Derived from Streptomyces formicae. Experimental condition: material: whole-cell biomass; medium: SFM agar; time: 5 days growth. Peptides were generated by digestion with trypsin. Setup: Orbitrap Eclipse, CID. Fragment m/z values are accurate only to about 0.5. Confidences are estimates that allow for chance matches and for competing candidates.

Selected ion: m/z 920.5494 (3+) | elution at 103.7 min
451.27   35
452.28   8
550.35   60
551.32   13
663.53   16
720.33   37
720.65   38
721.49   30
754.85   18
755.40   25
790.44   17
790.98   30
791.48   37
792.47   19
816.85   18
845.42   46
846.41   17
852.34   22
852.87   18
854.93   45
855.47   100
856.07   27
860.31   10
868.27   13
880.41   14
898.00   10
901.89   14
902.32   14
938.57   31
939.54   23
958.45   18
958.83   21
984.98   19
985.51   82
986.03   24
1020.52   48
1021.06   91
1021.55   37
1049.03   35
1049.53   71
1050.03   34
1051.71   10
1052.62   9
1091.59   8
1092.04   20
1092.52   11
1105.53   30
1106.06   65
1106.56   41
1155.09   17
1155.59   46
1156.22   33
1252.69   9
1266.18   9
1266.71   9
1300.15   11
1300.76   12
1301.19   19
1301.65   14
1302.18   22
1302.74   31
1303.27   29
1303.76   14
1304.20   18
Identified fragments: 451.27: y1, 550.35: y2, 663.53: y3, 720.65: y4, 791.48: y5, 938.57: y6, 1051.71: y7, 1266.71: b6, 755.40: b8^2, 790.44: b9^2, 855.47: b10^2, 985.51: b12^2, 1021.06: b13^2, 1049.53: b14^2, 1106.06: b15^2, 1155.59: b16^2, 452.28: y1 M+1, 551.32: y2 M+1, 792.47: y5 M+1, 939.54: y6 M+1
Candidate sequences:
* [+304.2071]-ETLGK[+304.2071]EEIAEIFAGIVK[+304.2071] 0.99
PTMs: a TMTpro tag on the N-terminus, a TMTpro tag on K5 and a TMTpro tag on K17; Formula: C108[13C]21H214N22[15N]6O36; Monoisotopic mass: 2758.6302 Da; Precursor mass error: -1.4 ppm; Backbone bonds with an ion: 10 of 16; Taxon: Streptomyces formicae; Order not shown by the fragments: E1-E6, E7-I8